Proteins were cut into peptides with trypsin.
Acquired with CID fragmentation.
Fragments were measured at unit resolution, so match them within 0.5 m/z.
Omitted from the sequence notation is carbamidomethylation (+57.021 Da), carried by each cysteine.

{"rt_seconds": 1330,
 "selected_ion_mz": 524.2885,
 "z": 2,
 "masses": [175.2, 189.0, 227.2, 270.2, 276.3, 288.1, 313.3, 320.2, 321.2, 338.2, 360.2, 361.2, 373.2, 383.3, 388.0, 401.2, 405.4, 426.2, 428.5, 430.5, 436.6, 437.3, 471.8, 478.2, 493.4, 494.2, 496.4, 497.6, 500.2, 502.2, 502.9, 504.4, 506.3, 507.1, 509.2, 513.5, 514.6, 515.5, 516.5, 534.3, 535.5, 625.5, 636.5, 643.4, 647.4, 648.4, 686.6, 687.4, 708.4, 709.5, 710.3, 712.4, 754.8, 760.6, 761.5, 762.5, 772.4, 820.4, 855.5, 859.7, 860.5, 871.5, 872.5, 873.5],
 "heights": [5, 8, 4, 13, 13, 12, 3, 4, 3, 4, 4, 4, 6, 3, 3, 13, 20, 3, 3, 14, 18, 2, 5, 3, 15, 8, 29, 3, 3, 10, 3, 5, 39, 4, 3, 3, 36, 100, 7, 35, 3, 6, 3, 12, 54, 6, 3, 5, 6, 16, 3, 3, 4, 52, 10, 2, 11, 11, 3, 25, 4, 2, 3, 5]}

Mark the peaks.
{"y1": 175.2, "b2": 189.0, "b3-H2O": 270.2, "y2": 276.3, "b3": 288.1, "b4-H2O": 383.3, "b4": 401.2, "y3": 405.4, "y7^2": 430.5, "b5-H2O": 496.4, "b5-H2O isotope": 497.6, "precursor-H2O^2": 515.5, "y4": 534.3, "b6-H2O": 625.5, "b6": 643.4, "y5": 647.4, "y5 isotope": 648.4, "y6": 760.6, "y6 isotope": 761.5, "b7": 772.4, "b8-H2O": 855.5, "y7": 859.7, "y7 isotope": 860.5, "b8": 873.5}

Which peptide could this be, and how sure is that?
* TSVLLEETR (very high)